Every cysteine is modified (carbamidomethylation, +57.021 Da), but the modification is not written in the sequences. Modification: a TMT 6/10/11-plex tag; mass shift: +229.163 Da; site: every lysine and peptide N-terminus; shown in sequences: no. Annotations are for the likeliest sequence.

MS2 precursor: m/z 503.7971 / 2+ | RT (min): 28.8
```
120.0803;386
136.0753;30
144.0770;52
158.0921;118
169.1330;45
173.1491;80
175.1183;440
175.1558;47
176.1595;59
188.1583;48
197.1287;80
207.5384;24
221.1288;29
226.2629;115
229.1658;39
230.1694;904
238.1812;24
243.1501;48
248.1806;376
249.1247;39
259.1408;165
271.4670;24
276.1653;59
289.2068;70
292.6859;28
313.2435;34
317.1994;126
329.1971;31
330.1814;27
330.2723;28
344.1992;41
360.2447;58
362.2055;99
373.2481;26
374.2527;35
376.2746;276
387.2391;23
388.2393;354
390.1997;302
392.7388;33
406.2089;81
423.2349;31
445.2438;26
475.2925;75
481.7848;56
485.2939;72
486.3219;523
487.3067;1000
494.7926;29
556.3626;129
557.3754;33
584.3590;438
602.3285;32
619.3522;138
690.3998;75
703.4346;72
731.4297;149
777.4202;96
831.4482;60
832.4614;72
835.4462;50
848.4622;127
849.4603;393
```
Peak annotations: 120.0803 = F immonium, 158.0921 = y1-NH3, 175.1183 = y1, 230.1694 = whole tag, 259.1408 = y2-NH3, 276.1653 = y2, 289.2068 = a1, 317.1994 = b1, 360.2447 = a2, 388.2393 = b2, 406.2089 = y3-NH3, 423.2349 = y3, 445.2438 = internal PVFT, 485.2939 = b3, 494.7926 = prec-H2O²⁺, 556.3626 = a4, 584.3590 = b4, 602.3285 = y5-NH3, 619.3522 = y5, 690.3998 = y6, 703.4346 = a5, 731.4297 = b5, 832.4614 = b6
Assignment: SAPVFTR (prob. 99%)
Backbone bonds with an ion: 6 of 6 | Protein match: Malonate--CoA ligase ACSF3, mitochondrial (ACSF3, Q4G176) | Position in protein: 43-49 | Neutral mass: 1005.580 Da | Residues whose order the peaks leave open: none

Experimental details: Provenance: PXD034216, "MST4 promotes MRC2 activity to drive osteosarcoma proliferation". Source species: Homo sapiens. Sample conditions: strain: SaOS-2; material: osteosarcoma cells; tmt mix: MST4 overexpression and empty vector control, three replicates each. Enzyme used for proteolysis: trypsin. Acquisition details: instrument Orbitrap Fusion, fragmentation HCD.